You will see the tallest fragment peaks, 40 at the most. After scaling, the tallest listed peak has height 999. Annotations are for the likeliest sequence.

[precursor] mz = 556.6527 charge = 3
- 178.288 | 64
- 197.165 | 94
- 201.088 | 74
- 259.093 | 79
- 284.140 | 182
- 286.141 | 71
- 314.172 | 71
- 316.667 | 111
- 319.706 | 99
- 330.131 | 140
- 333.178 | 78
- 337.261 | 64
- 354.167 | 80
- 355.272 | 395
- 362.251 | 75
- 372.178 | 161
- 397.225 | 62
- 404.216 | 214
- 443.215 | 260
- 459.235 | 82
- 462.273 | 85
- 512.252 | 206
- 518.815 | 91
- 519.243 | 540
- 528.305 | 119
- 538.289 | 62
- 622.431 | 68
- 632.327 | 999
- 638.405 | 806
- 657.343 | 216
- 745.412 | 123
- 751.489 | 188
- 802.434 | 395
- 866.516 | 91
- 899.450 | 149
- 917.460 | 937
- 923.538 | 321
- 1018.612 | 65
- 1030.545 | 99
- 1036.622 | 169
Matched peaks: y3 +GEK 333.18; y4 +A 404.22; y5 +D 519.24; y6 +L 632.33; y6++ 316.67; y7 +L 745.41; y8 +G 802.43; y9 +D 917.46; y9++ 459.24; y10 +I 1030.55; y12++ +PW 657.34; b3 +KLL 355.27; b5 +PW 638.41; b5++ 319.71; b6 +I 751.49; b7 +D 866.52; b8 +G 923.54; b8++ 462.27; b9 +L 1036.62; b9++ 518.82; y9-H2O 899.45; b3-H2O 337.26; b9-H2O 1018.61; PW internal 284.14; IDG internal 286.14; LPW internal 397.23; PWID internal 512.25
Candidate: KLLPWIDGLLDAGEK, probability 99%
Modified residues: none; Chemical formula: C78H126N18O22; Calculated mass: 1666.9294 Da; Explained intensity: 84%; Bond coverage: 9 of 14; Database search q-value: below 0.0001; Source protein: Fructose-bisphosphate aldolase class 2 (fbaA, P0AB72); Protein positions: 115-129; Taxon: Escherichia coli; Stretches of unproven order: K1-L3, P4-W5, G13-K15

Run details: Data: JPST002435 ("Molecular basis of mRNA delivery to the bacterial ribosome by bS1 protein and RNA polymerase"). The sample was prepared from Escherichia coli. Recorded for this sample: fraction: peptide SEC fraction 10. Protein digestion was performed with trypsin. Instrument = Orbitrap Fusion Lumos; fragmentation = HCD.